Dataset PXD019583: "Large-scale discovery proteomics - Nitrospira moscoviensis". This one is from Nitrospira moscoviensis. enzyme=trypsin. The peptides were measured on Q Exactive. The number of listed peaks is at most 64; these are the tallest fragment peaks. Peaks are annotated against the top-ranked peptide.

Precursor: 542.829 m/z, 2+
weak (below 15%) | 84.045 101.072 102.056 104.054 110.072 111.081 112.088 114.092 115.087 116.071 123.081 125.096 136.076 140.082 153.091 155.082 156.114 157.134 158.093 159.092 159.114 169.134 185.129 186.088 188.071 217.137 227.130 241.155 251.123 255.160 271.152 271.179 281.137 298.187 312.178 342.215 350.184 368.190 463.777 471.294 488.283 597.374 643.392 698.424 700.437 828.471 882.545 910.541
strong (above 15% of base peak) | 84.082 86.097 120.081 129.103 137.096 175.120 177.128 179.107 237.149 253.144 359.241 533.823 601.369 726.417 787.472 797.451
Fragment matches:
175.12	y1
359.24	y3
488.28	y4
601.37	y5
700.44	y6
787.47	y7
298.19	b2
597.37	b5
726.42	b6
797.45	b7
910.54	b8
158.09	y1-17
271.18	y2-17
342.22	y3-17
463.78	y8-17^2
368.19	b3-17
114.09	a1
698.42	a6
882.55	a8
533.82	prec-18^2
157.13	int(AL-28)
185.13	int(AL)
84.05	Imm-E-18
86.10	Imm-L/I
102.06	Imm-E
112.09	Imm-R-17
Interpretation: (+27.99)-IRSVIEALR
Estimated confidence: more likely than not
Also possible: n/a